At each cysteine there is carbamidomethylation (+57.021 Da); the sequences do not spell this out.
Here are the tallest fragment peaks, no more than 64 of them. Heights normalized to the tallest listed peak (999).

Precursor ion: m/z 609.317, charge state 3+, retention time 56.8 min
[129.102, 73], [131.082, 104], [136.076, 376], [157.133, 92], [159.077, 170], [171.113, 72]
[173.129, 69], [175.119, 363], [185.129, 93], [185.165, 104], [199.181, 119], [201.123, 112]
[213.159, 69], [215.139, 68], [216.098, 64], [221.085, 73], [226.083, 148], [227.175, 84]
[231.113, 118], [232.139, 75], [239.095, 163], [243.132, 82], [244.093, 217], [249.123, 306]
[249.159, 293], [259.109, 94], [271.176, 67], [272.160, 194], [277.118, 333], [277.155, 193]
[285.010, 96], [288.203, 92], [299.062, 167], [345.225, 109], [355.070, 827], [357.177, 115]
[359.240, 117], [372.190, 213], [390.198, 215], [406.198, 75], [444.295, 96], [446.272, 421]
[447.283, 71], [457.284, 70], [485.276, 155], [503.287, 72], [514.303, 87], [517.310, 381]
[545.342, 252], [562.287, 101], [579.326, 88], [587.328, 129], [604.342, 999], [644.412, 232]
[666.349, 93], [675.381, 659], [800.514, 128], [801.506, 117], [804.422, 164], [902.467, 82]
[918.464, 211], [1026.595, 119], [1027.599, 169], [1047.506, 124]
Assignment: EFLIYLENEASASAIR (very high)
Modified residues: none; Theoretical neutral mass: 1824.9258 Da; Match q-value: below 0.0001; Measured neutral mass: 1824.929 Da; Order not fixed by the main ion series: E1-F2
Interpreted peaks:
131.082: int. AS-CO
136.076: imm. Y
157.133: int. AI-CO
159.077: int. AS
175.119: y1
185.129: int. AI
199.181: int. LI-CO
215.139: int. LE-CO
216.098: int. EN-CO
226.083: int. EN-H2O
227.175: int. LI
243.132: int. LE
244.093: int. EN
249.123: a2
249.159: int. IY-CO
259.109: b2-H2O
271.176: y2-NH3
272.160: int. SAI
277.118: b2
277.155: int. IY
288.203: y2
357.177: int. LEN
359.240: y3
372.190: b3-H2O
390.198: b3
406.198: int. YLE
446.272: y4
485.276: b4-H2O
503.287: b4
517.310: y5
604.342: y6
666.349: b5
675.381: y7
804.422: y8
918.464: y9
1047.506: y10

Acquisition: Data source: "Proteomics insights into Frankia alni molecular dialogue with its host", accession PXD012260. Sampled organism(s): Frankia alni ACN14a. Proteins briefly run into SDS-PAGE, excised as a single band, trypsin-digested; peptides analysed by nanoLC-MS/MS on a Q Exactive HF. Sample conditions: strain: ACN14a. Enzymatic digestion was performed using trypsin.